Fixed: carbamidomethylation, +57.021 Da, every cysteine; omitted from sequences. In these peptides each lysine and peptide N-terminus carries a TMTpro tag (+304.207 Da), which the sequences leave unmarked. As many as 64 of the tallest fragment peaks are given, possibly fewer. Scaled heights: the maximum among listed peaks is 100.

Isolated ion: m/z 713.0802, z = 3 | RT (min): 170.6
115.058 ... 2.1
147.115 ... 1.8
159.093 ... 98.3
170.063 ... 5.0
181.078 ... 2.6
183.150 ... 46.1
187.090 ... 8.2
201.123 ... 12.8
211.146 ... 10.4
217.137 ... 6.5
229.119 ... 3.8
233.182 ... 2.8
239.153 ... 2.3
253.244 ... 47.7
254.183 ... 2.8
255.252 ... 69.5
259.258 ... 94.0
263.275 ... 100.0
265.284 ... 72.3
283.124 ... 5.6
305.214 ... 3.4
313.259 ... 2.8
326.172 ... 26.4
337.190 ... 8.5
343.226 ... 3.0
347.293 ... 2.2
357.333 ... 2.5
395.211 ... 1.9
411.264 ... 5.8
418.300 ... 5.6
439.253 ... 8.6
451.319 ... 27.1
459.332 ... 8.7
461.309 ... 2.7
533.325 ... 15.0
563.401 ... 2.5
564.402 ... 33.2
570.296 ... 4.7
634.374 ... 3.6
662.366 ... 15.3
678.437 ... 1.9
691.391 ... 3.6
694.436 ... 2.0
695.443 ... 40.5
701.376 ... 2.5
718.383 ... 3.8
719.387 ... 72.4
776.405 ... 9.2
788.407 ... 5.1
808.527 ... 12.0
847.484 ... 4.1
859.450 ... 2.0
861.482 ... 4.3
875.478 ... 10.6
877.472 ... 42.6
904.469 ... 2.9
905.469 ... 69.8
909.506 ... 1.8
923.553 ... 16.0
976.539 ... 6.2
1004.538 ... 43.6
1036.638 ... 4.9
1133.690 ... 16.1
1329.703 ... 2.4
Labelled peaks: 451.319: y1, 564.402: y2, 695.443: y3, 808.527: y4, 923.553: y5, 1036.638: y6, 1133.690: y7, 418.300: b1, 533.325: b2, 662.366: b3, 719.387: b4, 905.469: b5, 1004.538: b6, 1329.703: b9, 701.376: b4-H2O, 634.374: a3, 691.391: a4, 877.472: a5, 976.539: a6, 201.123: int. LD-CO, 229.119: int. LD, 326.172: int. PLD, 439.253: int. PLDI, 570.296: int. PLDIM, 159.093: imm. W, 305.214: cleaved tag
Ranked matches:
1) LDEGWVPLDIMIK, probability 99%
PTMs: only the fixed ones | Explained intensity: 51% | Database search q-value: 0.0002 | Source protein: Lupus La protein homolog (Ssb, G3GU92) | Residues: 42-54 | Organism: Cricetulus griseus | Neutral mass: 2136.219 Da

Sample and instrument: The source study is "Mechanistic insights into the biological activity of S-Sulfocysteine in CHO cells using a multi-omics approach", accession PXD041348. The sample comes from Cricetulus griseus. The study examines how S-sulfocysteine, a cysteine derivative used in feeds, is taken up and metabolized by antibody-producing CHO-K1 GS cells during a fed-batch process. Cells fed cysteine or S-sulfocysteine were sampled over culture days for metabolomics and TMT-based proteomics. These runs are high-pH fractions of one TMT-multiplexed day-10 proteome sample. The sample: run type: fraction series; strain: CHO-K1 GS; material: cells; extract: tryptic peptides, high pH reversed-phase fraction; fraction: fraction 3. Enzyme used for proteolysis: trypsin. Run on timsTOF Pro.